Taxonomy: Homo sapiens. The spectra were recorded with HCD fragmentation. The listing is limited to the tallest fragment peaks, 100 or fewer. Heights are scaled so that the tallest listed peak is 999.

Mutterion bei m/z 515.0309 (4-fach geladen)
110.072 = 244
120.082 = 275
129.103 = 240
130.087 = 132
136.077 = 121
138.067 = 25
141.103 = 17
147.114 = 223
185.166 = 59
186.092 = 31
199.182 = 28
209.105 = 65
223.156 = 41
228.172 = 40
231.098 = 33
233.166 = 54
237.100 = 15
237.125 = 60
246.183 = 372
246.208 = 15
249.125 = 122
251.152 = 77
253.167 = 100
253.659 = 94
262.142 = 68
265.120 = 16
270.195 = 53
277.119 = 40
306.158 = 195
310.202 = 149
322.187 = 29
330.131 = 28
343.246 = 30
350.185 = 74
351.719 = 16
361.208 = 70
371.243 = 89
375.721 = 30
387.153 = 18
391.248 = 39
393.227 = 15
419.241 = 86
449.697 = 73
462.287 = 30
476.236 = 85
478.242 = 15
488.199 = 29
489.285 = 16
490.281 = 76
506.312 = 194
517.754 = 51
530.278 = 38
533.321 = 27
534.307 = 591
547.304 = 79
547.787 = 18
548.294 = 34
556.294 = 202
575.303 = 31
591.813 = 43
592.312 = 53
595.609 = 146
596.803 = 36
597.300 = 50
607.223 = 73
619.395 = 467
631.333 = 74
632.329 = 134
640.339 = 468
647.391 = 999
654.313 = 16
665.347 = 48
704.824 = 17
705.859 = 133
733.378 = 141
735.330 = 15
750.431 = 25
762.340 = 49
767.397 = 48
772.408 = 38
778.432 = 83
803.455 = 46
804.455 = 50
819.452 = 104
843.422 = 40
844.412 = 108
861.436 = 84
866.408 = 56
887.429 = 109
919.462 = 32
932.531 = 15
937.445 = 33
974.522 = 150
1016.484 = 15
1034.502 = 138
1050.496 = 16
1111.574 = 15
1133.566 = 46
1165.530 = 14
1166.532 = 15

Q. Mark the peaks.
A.
147.114,y1+
246.183,y2+
361.208,y3+
476.236,y4+
575.303,y5+
632.329,y6+
733.378,y7+
861.436,y8+
974.522,y9+
1111.574,y10+
556.294,y10++
591.813,y11++
640.339,y12++
705.859,y13++
270.195,b2+
371.243,b3+
534.307,b4+
647.391,b5+
778.432,b6+
129.103,y1-H2O+
130.087,y1-NH3+
228.172,y2-H2O+
843.422,y8-H2O+
844.412,y8-NH3+
631.333,y12-H2O++
253.167,b2-NH3+
343.246,a3+
506.312,a4+
619.395,a5+
209.105,internal AH
223.156,internal HL-CO
237.125,internal TY-CO
251.152,internal HL
265.120,internal TY
306.158,internal PAH
322.187,internal AHL
330.131,internal VDD
387.153,internal GVDD
419.241,internal PAHL
547.304,internal PAHLQ
110.072,imm. H
136.077,imm. Y
592.312,y11++ M+1

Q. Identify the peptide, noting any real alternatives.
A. LRTYIMPAHLQTGVDDVK - confident, 99%

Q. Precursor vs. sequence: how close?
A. Expected m/z 515.0267; deviation +8.2 ppm.

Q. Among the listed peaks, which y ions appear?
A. y1, y2, y3, y4, y5, y6, y7, y8, y9, y10, y11, y12 and y13.